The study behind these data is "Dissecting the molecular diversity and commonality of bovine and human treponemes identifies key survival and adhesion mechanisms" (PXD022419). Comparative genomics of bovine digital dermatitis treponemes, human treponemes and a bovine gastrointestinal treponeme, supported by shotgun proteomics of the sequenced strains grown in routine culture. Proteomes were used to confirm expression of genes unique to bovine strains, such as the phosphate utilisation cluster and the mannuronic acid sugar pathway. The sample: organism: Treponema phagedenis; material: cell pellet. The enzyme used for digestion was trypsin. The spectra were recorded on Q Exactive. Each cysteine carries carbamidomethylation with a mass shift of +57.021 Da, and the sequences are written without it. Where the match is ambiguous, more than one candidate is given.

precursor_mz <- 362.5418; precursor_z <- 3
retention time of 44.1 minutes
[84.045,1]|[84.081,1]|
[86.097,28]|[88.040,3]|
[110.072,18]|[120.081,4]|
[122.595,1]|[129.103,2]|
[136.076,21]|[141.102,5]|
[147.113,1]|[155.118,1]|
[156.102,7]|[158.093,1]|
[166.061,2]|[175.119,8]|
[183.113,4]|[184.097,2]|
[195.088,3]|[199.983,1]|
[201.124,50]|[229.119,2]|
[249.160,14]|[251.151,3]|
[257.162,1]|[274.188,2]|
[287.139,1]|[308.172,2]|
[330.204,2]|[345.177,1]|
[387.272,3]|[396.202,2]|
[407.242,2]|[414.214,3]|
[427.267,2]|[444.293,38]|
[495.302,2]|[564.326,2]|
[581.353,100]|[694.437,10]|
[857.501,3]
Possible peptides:
#1 DIYIHGLVR, probability 99%
Modified residues: none | Chemical formula: C50H80N14O13 | Calculated mass: 1084.6029 Da | Precursor error: +0.6 ppm | Explained intensity: 84% | Cleavages seen: 7 of 8 | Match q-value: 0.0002 | Neutral mass: 1084.604 Da | Order not shown by the fragments: D1-I2
Marked peaks:
L/I immonium: 86.10
a1: 88.04
H immonium: 110.07
Y immonium: 136.08
y1-NH3: 158.09
y1: 175.12
int HG: 195.09
a2: 201.12
b2: 229.12
int IH: 251.15
y2-NH3: 257.16
y2: 274.19
int IHG: 308.17
y3: 387.27
int HGLV: 407.24
int YIH: 414.21
y4-NH3: 427.27
y4: 444.29
y5-NH3: 564.33
y5: 581.35
y6: 694.44
y7: 857.50